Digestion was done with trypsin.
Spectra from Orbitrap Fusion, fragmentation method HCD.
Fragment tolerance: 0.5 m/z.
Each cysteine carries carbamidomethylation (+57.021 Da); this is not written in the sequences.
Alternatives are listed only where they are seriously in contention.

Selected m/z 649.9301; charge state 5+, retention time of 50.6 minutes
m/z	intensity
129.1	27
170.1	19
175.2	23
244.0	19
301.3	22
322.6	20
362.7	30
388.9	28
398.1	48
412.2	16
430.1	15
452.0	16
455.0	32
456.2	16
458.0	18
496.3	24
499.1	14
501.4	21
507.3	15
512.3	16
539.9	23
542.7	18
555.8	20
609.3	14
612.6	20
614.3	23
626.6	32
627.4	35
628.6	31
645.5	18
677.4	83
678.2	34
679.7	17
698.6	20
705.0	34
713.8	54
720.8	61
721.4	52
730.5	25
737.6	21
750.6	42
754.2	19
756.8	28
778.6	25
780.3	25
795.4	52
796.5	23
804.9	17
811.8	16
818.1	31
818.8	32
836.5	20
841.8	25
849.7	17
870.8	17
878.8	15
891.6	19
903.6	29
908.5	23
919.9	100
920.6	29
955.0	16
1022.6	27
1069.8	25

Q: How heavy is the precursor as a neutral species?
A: That works out to 3244.614 Da: (m/z − 1.00728) × 5.

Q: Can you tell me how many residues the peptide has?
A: Its length is 30 residues.

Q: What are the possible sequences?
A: TNARPSPALAETKAPANDSPQDFEKLTGYR, 99%

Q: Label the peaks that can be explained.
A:
175.2,y1 +R
496.3,y4 +TGY
609.3,y5 +L
737.6,y6 +K
507.3,y8++ +FE
677.4,y11++ +PQD
720.8,y12++ +S
870.8,y15++ +AND
919.9,y16++ +P
955.0,y17++ +A
1069.8,y19++ +TK
713.8,y19+++
818.1,y22+++ +LAE
627.4,b6
362.7,b7++ +P
795.4,b8 +A
398.1,b8++
908.5,b9 +L
455.0,b9++
705.0,b14++
903.6,b18++
512.3,a5
796.5,b8 13C

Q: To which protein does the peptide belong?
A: 8-amino-7-oxononanoate synthase (rkpG, A0A1S1P5A9), residues 25 to 54.

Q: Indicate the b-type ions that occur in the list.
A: b6, b7, b8, b9, b14 and b18.